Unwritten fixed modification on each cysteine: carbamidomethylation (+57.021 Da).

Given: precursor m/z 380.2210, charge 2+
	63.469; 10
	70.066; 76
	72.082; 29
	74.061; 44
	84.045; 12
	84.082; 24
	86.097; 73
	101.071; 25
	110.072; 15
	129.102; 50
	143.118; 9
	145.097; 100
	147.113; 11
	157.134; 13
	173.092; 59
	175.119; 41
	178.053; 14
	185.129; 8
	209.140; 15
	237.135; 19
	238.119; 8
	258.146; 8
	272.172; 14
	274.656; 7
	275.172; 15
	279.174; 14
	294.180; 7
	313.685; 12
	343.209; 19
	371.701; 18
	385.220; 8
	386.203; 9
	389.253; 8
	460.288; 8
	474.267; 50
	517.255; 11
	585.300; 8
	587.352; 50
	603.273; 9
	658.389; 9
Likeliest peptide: TAIAQQK, probability 99%
Modifications: none
Chemical formula: C32H58N10O11
Calculated monoisotopic mass: 758.4287 Da
Mass error: -1.6 ppm
Share of listed intensity explained: 61%
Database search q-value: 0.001
Precursor neutral mass: 758.427 Da
Peptide ends: one end was not made by the enzyme
Peak identities: y1 = 147.113, y2 = 275.172, y4 = 474.267, y5 = 587.352, y5++ = 294.180, y6 = 658.389, b2 = 173.092, y1-H2O = 129.102, y2-NH3 = 258.146, y3-H2O = 385.220, y3-NH3 = 386.203, a1 = 74.061, a2 = 145.097, internal AI-CO = 157.134, internal AI = 185.129, Q-NH3 immonium = 84.045, K-NH3 immonium = 84.082, L/I immonium = 86.097, Q immonium = 101.071

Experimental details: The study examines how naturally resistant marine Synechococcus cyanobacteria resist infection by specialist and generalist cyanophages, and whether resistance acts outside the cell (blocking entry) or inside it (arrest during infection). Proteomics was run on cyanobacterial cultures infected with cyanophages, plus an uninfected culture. Recorded for this sample: organism: Synechococcus; treatment: cyanophage infection. Proteins were proteolysed with trypsin. Data were collected with HCD fragmentation on Q Exactive.